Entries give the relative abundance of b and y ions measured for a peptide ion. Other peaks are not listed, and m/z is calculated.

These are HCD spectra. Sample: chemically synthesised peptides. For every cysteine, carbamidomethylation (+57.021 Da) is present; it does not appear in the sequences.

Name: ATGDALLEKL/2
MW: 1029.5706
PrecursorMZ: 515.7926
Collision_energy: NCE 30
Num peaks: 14
132.102 16 y1+
173.092 94 b2+
260.197 36 y2+
345.140 11 b4+
389.239 22 y3+
416.178 4 b5+
480.274 13 y9++
502.324 31 y4+
529.262 5 b6+
615.408 17 y5+
686.445 28 y6+
801.472 14 y7+
858.493 100 y8+
959.541 11 y9+

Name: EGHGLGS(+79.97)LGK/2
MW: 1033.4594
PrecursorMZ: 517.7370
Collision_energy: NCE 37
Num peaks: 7
147.113 100 y1+
187.071 4 b2+
204.134 53 y2+
317.218 8 y3+
324.130 30 b3+
381.152 18 b4+
494.236 11 b5+

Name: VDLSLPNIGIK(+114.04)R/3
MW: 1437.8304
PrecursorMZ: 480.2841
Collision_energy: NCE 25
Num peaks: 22
175.119 2 y1+
215.103 26 b2+
265.674 2 y3++
294.185 4 y4++
328.187 5 b3+
350.727 4 y5++
415.219 4 b4+
417.257 8 y2+
456.275 100 y7++
512.817 25 y8++
528.303 8 b5+
530.341 9 y3+
556.333 10 y9++
587.362 59 y4+
612.875 22 y10++
625.356 2 b6+
670.388 9 y11++
700.446 12 y5+
739.398 10 b7+
814.489 8 y6+
911.542 50 y7+
1111.658 2 y9+

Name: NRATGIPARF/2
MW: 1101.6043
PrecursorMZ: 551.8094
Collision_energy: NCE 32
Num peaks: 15
166.086 14 y1+
271.151 23 b2+
322.187 4 y2+
342.188 6 b3+
443.236 5 b4+
469.270 62 b9++
490.277 47 y4+
494.788 9 y9++
500.258 10 b5+
603.361 8 y5+
613.342 100 b6+
660.383 27 y6+
761.430 39 y7+
781.432 24 b8+
832.468 75 y8+

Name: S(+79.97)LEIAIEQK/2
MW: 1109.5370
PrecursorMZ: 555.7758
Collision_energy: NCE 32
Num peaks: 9
147.113 47 y1+
275.171 31 y2+
281.090 16 b2+
404.214 28 y3+
410.132 17 b3+
517.298 25 y4+
588.335 76 y5+
701.419 100 y6+
830.462 34 y7+

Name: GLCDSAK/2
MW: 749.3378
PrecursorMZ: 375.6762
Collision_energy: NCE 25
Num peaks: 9
147.113 5 y1+
171.113 14 b2+
218.150 3 y2+
290.623 11 y5++
305.182 8 y3+
331.143 1 b3+
347.165 6 y6++
420.209 12 y4+
580.240 100 y5+